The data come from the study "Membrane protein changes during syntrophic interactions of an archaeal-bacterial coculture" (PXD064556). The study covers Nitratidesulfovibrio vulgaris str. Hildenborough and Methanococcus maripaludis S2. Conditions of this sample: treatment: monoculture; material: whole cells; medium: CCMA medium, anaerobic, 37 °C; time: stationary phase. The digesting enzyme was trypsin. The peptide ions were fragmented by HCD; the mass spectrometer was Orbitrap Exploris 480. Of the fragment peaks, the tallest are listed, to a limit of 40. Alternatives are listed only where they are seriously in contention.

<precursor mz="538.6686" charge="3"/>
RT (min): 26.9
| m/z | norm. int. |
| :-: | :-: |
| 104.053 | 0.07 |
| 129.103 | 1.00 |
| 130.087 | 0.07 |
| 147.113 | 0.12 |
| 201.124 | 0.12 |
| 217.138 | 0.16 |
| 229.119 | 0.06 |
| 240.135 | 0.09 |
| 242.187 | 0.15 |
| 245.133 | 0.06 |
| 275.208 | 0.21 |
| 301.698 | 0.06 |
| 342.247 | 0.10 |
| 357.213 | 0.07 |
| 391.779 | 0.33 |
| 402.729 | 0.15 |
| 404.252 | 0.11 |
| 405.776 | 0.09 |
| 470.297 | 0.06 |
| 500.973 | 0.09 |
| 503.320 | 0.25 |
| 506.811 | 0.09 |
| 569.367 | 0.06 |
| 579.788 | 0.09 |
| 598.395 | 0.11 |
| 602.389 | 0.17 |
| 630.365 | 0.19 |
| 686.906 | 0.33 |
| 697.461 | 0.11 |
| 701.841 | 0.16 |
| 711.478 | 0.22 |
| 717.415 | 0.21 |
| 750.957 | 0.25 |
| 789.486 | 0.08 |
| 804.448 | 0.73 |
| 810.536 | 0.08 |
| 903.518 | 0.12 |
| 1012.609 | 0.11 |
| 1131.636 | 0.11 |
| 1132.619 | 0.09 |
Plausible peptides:
1. IKIKDIVSDVVEKK	confident
Mods: none
Precursor error: +4.7 ppm
Matched intensity: 78%
Bond coverage: 13 of 13
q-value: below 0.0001
Assignments: 129.103 [y1-H2O]; 130.087 [y1-NH3]; 147.113 [y1]; 201.124 [int. DI-CO]; 229.119 [int. DI]; 242.187 [b2]; 275.208 [y2]; 301.698 [y5^2]; 357.213 [int. IKD]; 402.729 [y7^2]; 404.252 [y3]; 405.776 [b7^2]; 470.297 [int. IKDI]; 500.973 [y13^3]; 503.320 [y4]; 506.811 [b9^2]; 598.395 [b5]; 602.389 [y5]; 630.365 [y11^2]; 686.906 [y12^2]; 711.478 [b6]; 717.415 [y6]; 750.957 [y13^2]; 804.448 [y7]; 903.518 [y8]; 1012.609 [b9]; 1131.636 [y10]